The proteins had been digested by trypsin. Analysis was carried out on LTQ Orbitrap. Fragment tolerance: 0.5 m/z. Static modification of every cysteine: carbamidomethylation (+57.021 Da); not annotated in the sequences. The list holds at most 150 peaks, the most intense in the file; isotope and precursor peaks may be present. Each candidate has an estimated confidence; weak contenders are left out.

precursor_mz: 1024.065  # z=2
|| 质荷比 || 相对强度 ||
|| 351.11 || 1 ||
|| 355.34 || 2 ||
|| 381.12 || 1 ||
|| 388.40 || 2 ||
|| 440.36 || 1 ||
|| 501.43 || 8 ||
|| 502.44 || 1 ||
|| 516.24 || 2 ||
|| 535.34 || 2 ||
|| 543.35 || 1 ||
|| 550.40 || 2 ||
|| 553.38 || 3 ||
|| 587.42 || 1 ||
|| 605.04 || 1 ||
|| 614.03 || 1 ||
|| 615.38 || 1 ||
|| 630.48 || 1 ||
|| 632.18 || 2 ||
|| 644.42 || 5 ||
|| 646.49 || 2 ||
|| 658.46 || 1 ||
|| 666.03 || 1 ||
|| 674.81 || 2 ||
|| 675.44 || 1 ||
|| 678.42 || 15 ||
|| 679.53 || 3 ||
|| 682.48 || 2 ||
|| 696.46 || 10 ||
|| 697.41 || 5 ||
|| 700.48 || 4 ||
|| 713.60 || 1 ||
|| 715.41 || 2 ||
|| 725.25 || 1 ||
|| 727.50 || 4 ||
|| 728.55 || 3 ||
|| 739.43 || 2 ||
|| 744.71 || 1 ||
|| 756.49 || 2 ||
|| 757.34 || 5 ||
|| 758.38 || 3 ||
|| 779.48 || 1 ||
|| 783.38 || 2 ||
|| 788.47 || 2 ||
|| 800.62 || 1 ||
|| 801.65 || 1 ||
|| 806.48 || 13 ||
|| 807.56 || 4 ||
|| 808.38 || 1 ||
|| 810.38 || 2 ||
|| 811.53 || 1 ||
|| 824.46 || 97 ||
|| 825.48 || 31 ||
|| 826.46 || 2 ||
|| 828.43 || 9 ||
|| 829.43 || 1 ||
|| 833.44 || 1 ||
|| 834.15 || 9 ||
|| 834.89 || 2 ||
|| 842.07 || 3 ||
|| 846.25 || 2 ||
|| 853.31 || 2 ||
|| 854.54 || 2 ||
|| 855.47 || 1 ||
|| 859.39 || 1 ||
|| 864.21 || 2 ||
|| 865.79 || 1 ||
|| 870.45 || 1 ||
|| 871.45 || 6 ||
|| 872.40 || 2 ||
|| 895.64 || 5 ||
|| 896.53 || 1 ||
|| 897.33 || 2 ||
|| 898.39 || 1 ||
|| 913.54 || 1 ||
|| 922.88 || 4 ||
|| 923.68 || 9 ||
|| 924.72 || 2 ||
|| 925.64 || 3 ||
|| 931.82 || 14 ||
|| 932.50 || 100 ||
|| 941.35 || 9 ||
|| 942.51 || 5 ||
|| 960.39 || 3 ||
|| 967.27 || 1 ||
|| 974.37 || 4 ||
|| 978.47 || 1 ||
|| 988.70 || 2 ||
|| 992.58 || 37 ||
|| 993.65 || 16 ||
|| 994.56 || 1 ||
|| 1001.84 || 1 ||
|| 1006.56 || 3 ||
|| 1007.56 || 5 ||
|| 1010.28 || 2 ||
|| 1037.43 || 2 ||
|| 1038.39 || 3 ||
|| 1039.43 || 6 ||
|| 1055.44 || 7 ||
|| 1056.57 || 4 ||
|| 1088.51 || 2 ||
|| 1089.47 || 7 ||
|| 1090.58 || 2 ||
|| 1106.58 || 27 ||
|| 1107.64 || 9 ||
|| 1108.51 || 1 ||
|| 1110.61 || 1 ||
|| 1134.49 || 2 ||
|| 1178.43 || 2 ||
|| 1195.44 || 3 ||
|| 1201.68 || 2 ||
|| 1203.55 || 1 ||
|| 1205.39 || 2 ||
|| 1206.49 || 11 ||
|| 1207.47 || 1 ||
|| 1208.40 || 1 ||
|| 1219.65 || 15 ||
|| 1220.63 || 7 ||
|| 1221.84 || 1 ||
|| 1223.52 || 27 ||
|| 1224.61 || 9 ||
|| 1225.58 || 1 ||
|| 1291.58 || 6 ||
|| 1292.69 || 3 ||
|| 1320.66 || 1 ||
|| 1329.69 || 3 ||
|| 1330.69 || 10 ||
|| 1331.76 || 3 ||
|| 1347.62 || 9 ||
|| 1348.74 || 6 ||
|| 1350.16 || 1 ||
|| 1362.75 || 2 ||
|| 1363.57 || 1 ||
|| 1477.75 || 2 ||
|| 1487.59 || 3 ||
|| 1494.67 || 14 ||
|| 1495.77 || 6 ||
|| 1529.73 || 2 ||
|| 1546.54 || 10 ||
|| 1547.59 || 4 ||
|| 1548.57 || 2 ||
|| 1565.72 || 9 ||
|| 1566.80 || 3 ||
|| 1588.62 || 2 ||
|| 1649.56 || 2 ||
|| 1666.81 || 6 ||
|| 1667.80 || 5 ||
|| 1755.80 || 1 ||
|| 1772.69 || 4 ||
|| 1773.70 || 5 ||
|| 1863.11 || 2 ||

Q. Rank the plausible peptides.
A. ALPVTAFQLNPAPPEPEKK
Probability: 0.99

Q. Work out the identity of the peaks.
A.
y4: 501.43
y4 isotope: 502.44
b6: 553.38
b7-H2O: 682.48
b7: 700.48
y6: 727.50
y14 2+: 783.38
y7-H2O: 806.48
y7-H2O isotope: 807.56
y7: 824.46
y7 isotope: 825.48
b8: 828.43
b8 isotope: 829.43
y15 2+: 834.15
y17 2+: 932.50
b9: 941.35
b9 isotope: 942.51
y9-H2O: 974.37
y9: 992.58
y9 isotope: 993.65
b10-NH3: 1038.39
b10: 1055.44
b10 isotope: 1056.57
y10-H2O: 1088.51
y10-NH3: 1089.47
y10-NH3 isotope: 1090.58
y10: 1106.58
y10 isotope: 1107.64
b12-NH3: 1206.49
b12-NH3 isotope: 1207.47
y11: 1219.65
y11 isotope: 1220.63
b12: 1223.52
b12 isotope: 1224.61
y12-H2O: 1329.69
y12-NH3: 1330.69
y12-NH3 isotope: 1331.76
y12: 1347.62
y12 isotope: 1348.74
y13-NH3: 1477.75
y13: 1494.67
y13 isotope: 1495.77
b15: 1546.54
b15 isotope: 1547.59
y14: 1565.72
y14 isotope: 1566.80
y15: 1666.81
y15 isotope: 1667.80
b17: 1772.69
b17 isotope: 1773.70